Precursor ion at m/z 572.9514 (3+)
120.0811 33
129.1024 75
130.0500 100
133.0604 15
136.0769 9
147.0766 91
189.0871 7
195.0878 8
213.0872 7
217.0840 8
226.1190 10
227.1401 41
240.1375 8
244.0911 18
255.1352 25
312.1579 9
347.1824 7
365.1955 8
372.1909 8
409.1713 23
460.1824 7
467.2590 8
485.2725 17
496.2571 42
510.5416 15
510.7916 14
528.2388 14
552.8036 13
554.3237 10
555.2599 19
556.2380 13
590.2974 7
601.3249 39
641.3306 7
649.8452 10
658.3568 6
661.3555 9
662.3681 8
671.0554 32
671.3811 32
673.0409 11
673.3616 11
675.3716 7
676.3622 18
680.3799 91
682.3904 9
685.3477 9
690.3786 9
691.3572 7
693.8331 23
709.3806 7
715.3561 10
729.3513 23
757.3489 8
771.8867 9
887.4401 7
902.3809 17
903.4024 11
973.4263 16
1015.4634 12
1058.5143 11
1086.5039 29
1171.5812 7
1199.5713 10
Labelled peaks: 147.08: y1, 673.36: y6, 903.40: y8, 244.09: b2, 372.19: b3, 485.27: b4, 693.83: b12^2, 729.35: b13^2, 130.05: y1-NH3, 467.26: b4-H2O
Matches: {"DQKLSELDDRADALQ": 0.99}
Chemical formula: C70H117N21O29; Mass error: -0.1 ppm; Backbone bonds with an ion: 8 of 14; Neutral mass: 1715.832 Da; Order not fixed by the main ion series: D1-Q2, S5-L7, R10-D12

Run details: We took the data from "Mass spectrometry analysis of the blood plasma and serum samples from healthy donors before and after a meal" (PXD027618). Species sampled: Homo sapiens. Serum mixed with guanidine hydrochloride; peptides separated from proteins by 10 kDa ultrafiltration; desalted on C18 SPE; nano-LC-MS/MS on Q Exactive HF, label-free. The sample: material: blood serum; clinical group: healthy; extract: endogenous peptides (below 10 kDa ultrafiltrate, C18 desalted). Digestion enzyme: none used. MS used: Q Exactive HF.